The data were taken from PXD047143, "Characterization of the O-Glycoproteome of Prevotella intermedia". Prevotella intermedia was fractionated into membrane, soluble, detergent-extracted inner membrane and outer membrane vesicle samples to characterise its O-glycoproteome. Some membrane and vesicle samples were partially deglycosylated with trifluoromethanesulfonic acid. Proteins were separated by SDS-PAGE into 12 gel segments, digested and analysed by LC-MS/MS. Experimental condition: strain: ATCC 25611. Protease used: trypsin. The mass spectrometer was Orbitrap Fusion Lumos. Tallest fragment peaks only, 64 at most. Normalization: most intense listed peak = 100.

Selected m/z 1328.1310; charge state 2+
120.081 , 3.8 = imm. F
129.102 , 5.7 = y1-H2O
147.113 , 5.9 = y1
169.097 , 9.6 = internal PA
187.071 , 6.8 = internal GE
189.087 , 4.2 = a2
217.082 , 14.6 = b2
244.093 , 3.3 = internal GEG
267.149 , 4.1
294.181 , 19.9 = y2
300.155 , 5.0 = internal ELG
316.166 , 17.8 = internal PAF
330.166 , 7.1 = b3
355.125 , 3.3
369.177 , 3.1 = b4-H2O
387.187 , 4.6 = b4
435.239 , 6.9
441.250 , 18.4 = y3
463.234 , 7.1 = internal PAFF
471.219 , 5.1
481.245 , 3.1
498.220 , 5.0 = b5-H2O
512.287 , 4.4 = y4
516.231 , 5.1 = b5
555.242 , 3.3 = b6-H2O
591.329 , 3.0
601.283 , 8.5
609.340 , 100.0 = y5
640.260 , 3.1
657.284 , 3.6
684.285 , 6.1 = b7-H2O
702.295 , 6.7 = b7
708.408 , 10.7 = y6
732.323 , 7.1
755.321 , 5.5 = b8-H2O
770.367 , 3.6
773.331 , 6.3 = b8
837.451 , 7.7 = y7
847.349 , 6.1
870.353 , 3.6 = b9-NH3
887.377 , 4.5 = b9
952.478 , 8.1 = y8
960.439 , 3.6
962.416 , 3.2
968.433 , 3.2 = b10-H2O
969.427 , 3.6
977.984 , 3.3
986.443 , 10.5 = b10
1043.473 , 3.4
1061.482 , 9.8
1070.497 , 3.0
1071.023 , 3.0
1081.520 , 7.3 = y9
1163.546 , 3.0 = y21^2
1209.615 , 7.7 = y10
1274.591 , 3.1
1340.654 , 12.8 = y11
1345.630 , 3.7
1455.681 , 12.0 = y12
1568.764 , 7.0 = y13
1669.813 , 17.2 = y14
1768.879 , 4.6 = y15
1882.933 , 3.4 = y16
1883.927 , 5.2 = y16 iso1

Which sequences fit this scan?
SELGEGEANVTLDMKEDEVPAFFK [99%]

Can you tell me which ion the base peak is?
At m/z 609.340 the ion is y5, which denotes the last 5 residues (PAFFK), charge 1+.

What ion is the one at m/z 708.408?
Identity of m/z 708.408: y6 - the last 6 residues (VPAFFK), charge 1+.

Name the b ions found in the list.
b2, b3, b4, b5, b7, b8, b9 and b10.

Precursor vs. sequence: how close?
The m/z should be 1328.1284 in theory, so the error is +2.0 ppm.